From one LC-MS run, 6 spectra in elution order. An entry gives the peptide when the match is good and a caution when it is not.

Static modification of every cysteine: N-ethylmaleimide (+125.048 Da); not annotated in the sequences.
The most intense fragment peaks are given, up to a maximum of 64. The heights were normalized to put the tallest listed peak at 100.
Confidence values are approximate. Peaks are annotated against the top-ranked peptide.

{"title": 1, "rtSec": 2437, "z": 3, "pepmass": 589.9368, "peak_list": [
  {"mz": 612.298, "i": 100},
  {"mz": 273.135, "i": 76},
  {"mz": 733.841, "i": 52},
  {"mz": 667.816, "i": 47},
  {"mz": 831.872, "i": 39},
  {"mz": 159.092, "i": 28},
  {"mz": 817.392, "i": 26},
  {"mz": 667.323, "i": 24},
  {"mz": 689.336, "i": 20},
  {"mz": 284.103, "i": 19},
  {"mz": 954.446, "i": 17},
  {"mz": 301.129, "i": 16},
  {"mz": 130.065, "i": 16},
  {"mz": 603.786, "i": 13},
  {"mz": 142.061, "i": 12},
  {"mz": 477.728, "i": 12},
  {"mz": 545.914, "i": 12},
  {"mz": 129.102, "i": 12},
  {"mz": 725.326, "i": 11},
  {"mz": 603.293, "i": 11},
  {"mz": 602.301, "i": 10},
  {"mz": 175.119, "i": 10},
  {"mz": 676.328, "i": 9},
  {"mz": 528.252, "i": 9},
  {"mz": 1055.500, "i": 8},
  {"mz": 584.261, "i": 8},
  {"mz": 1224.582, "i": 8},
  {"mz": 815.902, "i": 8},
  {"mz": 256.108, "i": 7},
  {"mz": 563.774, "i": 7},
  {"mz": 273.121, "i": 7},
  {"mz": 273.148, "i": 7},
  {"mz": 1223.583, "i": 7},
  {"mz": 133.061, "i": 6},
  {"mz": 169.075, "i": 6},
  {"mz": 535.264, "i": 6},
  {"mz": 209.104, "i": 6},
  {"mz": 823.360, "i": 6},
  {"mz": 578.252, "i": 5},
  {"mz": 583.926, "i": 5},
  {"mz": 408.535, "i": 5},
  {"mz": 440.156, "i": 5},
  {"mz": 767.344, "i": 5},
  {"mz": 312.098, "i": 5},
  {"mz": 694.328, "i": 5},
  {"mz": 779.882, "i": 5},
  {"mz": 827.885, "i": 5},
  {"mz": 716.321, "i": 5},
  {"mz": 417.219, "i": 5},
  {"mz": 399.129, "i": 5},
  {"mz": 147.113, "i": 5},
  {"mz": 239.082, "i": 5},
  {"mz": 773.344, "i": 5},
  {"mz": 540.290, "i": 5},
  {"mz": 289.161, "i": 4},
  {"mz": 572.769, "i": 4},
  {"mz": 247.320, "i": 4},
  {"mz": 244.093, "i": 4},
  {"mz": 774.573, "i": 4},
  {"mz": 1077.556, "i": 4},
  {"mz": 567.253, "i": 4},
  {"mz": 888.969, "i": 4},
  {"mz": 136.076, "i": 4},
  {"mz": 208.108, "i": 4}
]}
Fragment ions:
- y(12)++, 612.298
- a(2)+, 273.135
- y(14)++, 733.841
- y(13)-NH3++, 667.816
- imm. W, 159.092
- y(8)+, 817.392
- y(13)-H2O++, 667.323
- y(7)+, 689.336
- b(2)-NH3+, 284.103
- y(9)+, 954.446
- b(2)+, 301.129
- y(12)-NH3++, 603.786
- y(9)++, 477.728
- y(14)-NH3++, 725.326
- y(12)-H2O++, 603.293
- y(6)+, 602.301
- y(1)+, 175.119
- y(13)++, 676.328
- y(10)++, 528.252
- y(10)+, 1055.500
- parent-NH3+++ M+1, 584.261
- y(12)+ M+1, 1224.582
- y(11)++, 563.774
- int. QSG, 273.121
- y(12)+, 1223.583
- int. PATHQ, 535.264
- parent-NH3+++, 583.926
- y(4)+, 417.219
- b(3)-NH3+, 399.129
- y(3)+, 289.161
- int. DQ, 244.093
Candidate peptides: {"NWDQPATHQSGQQGGR with an M+1 precursor": 0.99}
Backbone bonds with an ion: 12 of 15; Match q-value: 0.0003

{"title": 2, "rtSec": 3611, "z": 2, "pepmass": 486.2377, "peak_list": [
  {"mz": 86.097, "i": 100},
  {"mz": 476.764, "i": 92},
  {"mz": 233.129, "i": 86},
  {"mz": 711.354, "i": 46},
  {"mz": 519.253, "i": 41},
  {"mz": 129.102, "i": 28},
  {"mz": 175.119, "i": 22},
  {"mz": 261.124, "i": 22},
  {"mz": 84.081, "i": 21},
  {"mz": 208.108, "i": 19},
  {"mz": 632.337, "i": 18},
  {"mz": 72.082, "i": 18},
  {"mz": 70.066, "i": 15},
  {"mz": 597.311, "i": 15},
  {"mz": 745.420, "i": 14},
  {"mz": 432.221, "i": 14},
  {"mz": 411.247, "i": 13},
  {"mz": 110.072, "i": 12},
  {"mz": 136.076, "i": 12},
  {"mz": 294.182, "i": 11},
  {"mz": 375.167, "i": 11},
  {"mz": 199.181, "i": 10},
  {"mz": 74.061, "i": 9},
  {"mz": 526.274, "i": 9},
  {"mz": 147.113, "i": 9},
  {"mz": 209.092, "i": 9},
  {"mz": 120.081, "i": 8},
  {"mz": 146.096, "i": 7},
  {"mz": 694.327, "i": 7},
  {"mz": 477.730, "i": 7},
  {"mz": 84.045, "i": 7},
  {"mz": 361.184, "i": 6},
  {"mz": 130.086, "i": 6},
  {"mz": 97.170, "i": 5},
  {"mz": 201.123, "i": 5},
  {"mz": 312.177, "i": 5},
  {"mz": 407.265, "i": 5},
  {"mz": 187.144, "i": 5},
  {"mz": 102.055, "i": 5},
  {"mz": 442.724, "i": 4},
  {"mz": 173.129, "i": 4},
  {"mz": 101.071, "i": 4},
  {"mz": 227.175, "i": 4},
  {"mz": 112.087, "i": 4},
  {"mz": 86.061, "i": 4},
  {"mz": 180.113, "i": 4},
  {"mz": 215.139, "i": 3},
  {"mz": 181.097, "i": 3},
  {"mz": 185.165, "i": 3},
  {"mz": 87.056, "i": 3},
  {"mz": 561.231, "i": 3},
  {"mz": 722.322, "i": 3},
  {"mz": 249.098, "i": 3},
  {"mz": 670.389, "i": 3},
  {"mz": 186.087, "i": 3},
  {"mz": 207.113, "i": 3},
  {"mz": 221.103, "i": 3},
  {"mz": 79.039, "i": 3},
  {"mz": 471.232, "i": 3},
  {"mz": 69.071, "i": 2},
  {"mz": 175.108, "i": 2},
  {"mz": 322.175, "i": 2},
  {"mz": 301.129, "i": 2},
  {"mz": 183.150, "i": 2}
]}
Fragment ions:
- a(2)+, 233.129
- y(6)+, 711.354
- y(1)+, 175.119
- b(2)+, 261.124
- imm. V, 72.082
- y(5)+, 597.311
- y(3)+, 411.247
- imm. H, 110.072
- b(3)+, 375.167
- y(4)+, 526.274
- imm. F, 120.081
- y(6)-NH3+, 694.327
- parent-NH3++, 477.730
- y(2)+, 312.177
- imm. R-NH3, 112.087
- a(1)+, 86.061
- imm. N, 87.056
- b(5)+, 561.231
Candidate peptides: {"(+26)-SFNADVHR": 0.45, "something else": 0.55}

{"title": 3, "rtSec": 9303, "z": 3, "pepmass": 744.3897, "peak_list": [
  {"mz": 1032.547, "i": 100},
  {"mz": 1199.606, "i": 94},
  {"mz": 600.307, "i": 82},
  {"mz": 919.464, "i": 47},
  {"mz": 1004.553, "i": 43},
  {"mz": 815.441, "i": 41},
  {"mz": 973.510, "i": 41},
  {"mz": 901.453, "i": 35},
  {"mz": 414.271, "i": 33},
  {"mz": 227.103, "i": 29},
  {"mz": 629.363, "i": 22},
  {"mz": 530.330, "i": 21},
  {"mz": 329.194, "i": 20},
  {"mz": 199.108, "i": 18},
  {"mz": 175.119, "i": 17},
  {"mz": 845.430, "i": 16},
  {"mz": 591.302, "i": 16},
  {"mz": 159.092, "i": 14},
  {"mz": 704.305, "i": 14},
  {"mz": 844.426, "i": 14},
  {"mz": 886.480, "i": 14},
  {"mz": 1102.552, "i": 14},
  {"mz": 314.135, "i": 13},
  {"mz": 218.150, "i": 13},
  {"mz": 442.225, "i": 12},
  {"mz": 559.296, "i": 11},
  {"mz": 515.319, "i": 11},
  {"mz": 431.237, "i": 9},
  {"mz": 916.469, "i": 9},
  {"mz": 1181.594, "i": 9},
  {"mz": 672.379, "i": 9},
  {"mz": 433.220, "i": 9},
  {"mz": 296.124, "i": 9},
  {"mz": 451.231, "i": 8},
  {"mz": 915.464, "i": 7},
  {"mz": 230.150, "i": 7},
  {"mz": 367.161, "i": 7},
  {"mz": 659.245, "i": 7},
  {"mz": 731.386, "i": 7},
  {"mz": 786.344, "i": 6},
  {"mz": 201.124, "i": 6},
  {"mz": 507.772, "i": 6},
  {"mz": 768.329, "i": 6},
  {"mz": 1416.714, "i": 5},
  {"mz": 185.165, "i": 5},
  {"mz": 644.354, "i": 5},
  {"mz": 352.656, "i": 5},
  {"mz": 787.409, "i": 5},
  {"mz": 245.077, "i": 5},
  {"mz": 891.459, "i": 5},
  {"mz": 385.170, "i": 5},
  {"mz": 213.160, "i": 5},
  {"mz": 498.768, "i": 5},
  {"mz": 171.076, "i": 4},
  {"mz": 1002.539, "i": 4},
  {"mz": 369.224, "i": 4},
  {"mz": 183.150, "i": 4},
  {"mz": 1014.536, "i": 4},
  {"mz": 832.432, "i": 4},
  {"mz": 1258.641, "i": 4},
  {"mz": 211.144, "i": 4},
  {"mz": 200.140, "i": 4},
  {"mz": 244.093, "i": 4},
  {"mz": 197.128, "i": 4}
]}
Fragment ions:
- b(9)+, 1032.547
- y(11)+, 1199.606
- y(11)++, 600.307
- b(8)+, 919.464
- a(9)+, 1004.553
- y(7)+, 815.441
- y(9)+, 973.510
- b(8)-H2O+, 901.453
- y(4)+, 414.271
- int. PE, 227.103
- y(6)+, 629.363
- b(3)+, 329.194
- int. TP, 199.108
- y(11)-H2O++, 591.302
- imm. W, 159.092
- y(8)+, 886.480
- y(10)+, 1102.552
- int. PES, 314.135
- y(2)+, 218.150
- int. RW(ox)IS, 559.296
- y(5)+, 515.319
- y(11)-H2O+, 1181.594
- int. PES-H2O, 296.124
- b(8)-H2O++, 451.231
- b(6)+, 731.386
- y(2)-NH3+, 201.124
- b(9)-H2O++, 507.772
- b(13)+, 1416.714
- b(5)+, 644.354
- int. PESA, 385.170
- int. IP-CO, 183.150
- b(9)-H2O+, 1014.536
- b(7)+, 832.432
- b(11)+, 1258.641
- int. IP, 211.144
- y(2)-H2O+, 200.140
- int. PV, 197.128
Candidate peptides: {"TARW(ox)ISTSIPESAWNTPVAK": 0.70, "something else": 0.30}

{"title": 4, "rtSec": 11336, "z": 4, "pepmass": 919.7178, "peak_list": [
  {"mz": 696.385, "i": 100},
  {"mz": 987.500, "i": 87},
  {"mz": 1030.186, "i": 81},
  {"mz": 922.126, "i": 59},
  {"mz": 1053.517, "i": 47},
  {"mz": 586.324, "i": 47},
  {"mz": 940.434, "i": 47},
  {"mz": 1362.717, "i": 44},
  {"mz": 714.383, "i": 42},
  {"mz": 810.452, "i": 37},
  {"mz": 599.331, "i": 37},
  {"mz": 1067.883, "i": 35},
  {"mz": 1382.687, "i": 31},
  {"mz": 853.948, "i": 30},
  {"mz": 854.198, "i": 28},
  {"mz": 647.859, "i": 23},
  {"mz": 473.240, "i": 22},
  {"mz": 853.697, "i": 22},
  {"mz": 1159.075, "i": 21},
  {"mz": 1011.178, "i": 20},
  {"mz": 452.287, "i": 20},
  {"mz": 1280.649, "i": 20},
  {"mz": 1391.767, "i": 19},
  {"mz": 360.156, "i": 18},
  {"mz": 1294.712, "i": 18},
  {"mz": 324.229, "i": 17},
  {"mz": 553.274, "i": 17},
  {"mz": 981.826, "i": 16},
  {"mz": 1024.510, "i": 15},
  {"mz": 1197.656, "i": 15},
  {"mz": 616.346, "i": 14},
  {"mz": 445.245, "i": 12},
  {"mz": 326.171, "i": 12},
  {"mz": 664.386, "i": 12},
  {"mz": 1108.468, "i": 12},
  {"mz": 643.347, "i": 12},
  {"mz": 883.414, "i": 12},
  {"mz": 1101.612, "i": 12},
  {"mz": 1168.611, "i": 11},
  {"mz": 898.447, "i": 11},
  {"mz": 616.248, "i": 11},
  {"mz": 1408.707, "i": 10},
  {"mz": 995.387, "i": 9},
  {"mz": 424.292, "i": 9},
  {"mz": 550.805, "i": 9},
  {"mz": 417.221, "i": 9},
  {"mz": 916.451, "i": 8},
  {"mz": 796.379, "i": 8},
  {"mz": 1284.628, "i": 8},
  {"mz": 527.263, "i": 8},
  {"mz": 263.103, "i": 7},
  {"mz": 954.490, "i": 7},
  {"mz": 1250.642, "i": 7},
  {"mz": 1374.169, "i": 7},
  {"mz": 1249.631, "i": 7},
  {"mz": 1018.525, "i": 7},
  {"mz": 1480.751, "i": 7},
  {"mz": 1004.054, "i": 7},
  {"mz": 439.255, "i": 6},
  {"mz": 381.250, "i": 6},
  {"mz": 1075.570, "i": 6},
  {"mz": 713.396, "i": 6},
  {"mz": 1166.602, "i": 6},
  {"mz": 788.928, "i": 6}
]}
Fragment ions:
- y(26)+++, 987.500
- y(28)+++, 1030.186
- y(24)+++, 922.126
- y(9)+, 1053.517
- b(5)+, 586.324
- y(8)+, 940.434
- b(7)+, 714.383
- y(29)+++, 1067.883
- y(24)++, 1382.687
- y(31)++++ M+1, 853.948
- y(31)++++ M+2, 854.198
- b(4)+, 473.240
- y(31)++++, 853.697
- y(20)++, 1159.075
- y(27)+++, 1011.178
- int. PLLGA, 452.287
- y(11)+, 1280.649
- b(3)+, 360.156
- int. PLL, 324.229
- a(4)+, 445.245
- int. DPL, 326.171
- b(6)+, 643.347
- y(7)+, 883.414
- y(12)+, 1408.707
- y(3)+, 417.221
- y(6)+, 796.379
- y(22)++, 1284.628
- y(9)++, 527.263
- b(2)+, 263.103
- y(24)-NH3++, 1374.169
- y(26)++, 1480.751
- int. DPLL, 439.255
- int. PLLG, 381.250
- y(10)+, 1166.602
Candidate peptides: {"FDPLLGAPVPVNHPNQQEQALQNILGSNQHQNR with an M+2 precursor": 0.95}
Backbone bonds with an ion: 17 of 32; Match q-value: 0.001

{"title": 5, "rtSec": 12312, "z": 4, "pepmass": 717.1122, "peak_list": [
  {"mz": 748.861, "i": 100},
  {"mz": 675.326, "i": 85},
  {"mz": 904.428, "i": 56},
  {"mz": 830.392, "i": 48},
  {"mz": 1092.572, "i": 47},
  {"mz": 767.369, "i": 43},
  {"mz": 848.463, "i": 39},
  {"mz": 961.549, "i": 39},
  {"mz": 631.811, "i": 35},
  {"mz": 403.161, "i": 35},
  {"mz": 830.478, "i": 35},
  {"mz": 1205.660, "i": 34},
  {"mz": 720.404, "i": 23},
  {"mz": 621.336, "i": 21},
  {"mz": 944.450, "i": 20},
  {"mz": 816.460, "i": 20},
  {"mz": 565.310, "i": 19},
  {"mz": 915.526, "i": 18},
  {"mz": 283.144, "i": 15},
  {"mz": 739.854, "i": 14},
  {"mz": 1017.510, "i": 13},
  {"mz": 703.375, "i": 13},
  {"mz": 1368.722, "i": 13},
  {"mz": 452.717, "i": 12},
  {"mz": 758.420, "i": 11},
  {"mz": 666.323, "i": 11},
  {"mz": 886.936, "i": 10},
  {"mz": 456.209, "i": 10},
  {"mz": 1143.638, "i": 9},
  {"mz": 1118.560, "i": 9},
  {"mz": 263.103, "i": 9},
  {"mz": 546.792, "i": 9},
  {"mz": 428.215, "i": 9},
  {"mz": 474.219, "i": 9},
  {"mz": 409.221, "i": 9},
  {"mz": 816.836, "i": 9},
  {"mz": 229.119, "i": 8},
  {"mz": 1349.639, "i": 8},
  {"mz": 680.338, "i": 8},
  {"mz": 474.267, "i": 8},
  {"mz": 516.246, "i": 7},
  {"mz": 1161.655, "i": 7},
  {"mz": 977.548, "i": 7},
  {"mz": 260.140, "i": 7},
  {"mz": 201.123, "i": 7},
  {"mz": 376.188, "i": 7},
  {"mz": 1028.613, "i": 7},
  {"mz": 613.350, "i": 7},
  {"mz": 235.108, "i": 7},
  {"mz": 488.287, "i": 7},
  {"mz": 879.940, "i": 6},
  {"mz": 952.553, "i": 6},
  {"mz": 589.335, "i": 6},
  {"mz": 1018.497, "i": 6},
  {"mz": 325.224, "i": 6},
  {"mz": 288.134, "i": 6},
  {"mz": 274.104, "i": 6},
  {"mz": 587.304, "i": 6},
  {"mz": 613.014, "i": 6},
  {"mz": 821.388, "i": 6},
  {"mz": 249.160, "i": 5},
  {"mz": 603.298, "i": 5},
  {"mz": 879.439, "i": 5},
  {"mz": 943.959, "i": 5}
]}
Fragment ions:
- y(14)++, 748.861
- y(13)++, 675.326
- y(8)+, 904.428
- y(15)++, 830.392
- b(9)+, 1092.572
- y(7)+, 767.369
- y(12)++, 631.811
- b(7)+, 830.478
- b(10)+, 1205.660
- y(17)++, 944.450
- y(5)+, 565.310
- y(14)-H2O++, 739.854
- y(9)+, 1017.510
- b(11)+, 1368.722
- y(8)++, 452.717
- y(13)-H2O++, 666.323
- y(16)++, 886.936
- y(10)+, 1118.560
- int. FD, 263.103
- b(9)++, 546.792
- y(3)+, 409.221
- int. DL, 229.119
- y(13)+, 1349.639
- y(6)+, 680.338
- b(8)+, 977.548
- int. DL-CO, 201.123
- int. LFD, 376.188
- int. FS, 235.108
- b(4)+, 488.287
- b(5)+, 589.335
- b(3)+, 325.224
- y(15)-H2O++, 821.388
- y(11)++, 603.298
Candidate peptides: {"KPVYTQLFDLYFSGSTIHSDGVYAR with an M+1 precursor": 0.99}
Backbone bonds with an ion: 18 of 24; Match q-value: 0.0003

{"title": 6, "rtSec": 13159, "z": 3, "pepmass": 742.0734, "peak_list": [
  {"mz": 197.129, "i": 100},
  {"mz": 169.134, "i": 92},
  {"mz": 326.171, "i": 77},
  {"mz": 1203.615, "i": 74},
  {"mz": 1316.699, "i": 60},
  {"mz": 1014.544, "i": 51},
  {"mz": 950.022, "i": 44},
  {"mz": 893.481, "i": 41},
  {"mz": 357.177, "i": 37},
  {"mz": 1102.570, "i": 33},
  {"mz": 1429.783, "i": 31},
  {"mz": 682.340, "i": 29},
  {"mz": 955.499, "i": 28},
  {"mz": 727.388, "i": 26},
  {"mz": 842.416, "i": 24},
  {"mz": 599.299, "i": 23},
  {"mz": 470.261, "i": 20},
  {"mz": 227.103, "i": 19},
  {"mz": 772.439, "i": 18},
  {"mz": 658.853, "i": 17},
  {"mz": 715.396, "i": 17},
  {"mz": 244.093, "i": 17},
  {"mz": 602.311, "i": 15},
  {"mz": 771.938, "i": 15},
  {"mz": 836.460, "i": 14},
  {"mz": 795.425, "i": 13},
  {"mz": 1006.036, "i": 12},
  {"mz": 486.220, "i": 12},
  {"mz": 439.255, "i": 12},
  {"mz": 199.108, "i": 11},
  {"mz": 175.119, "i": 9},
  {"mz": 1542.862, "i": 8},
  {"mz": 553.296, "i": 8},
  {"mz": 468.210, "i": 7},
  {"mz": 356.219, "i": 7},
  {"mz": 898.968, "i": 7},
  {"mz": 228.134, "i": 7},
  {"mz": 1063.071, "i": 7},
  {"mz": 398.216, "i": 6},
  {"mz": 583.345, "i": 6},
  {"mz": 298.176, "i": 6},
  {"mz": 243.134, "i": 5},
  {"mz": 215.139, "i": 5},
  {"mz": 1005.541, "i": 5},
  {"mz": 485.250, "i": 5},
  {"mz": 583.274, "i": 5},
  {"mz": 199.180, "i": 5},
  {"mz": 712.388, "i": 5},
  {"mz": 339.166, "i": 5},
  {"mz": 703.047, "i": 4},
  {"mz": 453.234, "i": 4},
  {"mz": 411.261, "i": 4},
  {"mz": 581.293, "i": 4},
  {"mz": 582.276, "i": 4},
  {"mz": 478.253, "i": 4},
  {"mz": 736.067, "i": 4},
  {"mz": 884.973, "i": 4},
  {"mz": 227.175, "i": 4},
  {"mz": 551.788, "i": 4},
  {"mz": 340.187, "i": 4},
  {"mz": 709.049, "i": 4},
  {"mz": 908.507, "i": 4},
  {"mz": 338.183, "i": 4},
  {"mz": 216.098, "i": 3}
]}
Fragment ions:
- b(2)+, 197.129
- a(2)+, 169.134
- b(3)+, 326.171
- y(9)+, 1203.615
- y(10)+, 1316.699
- y(16)++, 1014.544
- y(15)++, 950.022
- y(14)++, 893.481
- int. ELN, 357.177
- y(8)+, 1102.570
- y(11)+, 1429.783
- b(6)+, 682.340
- y(7)+, 955.499
- y(5)+, 727.388
- y(6)+, 842.416
- y(4)+, 599.299
- int. LNEL, 470.261
- y(12)++ M+1, 772.439
- y(10)++, 658.853
- y(11)++, 715.396
- int. NE, 244.093
- y(9)++, 602.311
- y(12)++, 771.938
- y(13)++, 836.460
- b(7)+, 795.425
- y(16)-NH3++, 1006.036
- int. ELNE, 486.220
- b(4)+, 439.255
- y(1)+, 175.119
- y(12)+, 1542.862
- b(5)+, 553.296
- int. ELI, 356.219
- int. LN, 228.134
- a(3)+, 298.176
- int. EL, 243.134
- int. IT, 215.139
- y(16)-H2O++, 1005.541
- y(3)+, 485.250
- int. LI-CO, 199.180
- int. ELN-H2O, 339.166
- a(4)+, 411.261
- y(7)++, 478.253
- parent-H2O+++, 736.067
- y(14)-NH3++, 884.973
- int. LI, 227.175
- y(8)++, 551.788
- b(8)+, 908.507
- y(2)+, 338.183
- int. NE-CO, 216.098
Candidate peptides: {"(+26)-VAELNELIITFLDKNFYR": 0.80, "something else": 0.20}

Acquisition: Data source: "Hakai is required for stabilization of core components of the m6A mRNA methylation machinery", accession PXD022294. Biological source: Drosophila melanogaster. Sample details: strain: S2R+; material: cells; genotype: control knockdown (lacZ dsRNA). The peptides come from proteins digested with trypsin. Fragmentation by HCD; spectra measured on Q Exactive Plus.